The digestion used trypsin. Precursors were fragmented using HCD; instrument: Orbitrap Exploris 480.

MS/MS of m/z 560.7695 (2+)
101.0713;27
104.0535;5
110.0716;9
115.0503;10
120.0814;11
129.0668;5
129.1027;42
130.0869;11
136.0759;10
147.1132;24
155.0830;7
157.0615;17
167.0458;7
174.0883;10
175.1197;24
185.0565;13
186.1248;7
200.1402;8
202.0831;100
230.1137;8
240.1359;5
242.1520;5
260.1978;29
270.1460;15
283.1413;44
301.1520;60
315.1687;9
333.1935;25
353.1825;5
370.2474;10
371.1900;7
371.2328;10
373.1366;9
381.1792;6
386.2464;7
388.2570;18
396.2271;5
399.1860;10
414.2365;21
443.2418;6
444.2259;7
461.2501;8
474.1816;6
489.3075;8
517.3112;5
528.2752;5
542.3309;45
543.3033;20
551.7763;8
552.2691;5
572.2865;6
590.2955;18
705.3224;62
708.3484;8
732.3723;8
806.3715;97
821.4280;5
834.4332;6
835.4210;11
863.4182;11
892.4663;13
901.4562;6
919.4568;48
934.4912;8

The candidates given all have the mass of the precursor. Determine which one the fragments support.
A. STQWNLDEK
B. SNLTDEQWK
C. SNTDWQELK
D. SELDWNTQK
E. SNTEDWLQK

The peptide is SNLTDEQWK (B). b and y ions matched in the spectrum: 1 for A, 9 for B, 4 for C, 1 for D and 4 for E.

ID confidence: confident, 99%
What each peak is: 147.1132: y1+ +K, 333.1935: y2+ +W, 461.2501: y3+ +Q, 590.2955: y4+ +E, 705.3224: y5+ +D, 806.3715: y6+ +T, 919.4568: y7+ +L, 202.0831: b2+ +SN, 315.1687: b3+ +L, 129.1027: y1-H2O+, 130.0869: y1-NH3+, 443.2418: y3-H2O+, 444.2259: y3-NH3+, 572.2865: y4-H2O+, 185.0565: b2-NH3+, 399.1860: b4-NH3+, 174.0883: a2+, 373.1366: int. DEQ, 474.1816: int. TDEQ, 101.0713: Q immonium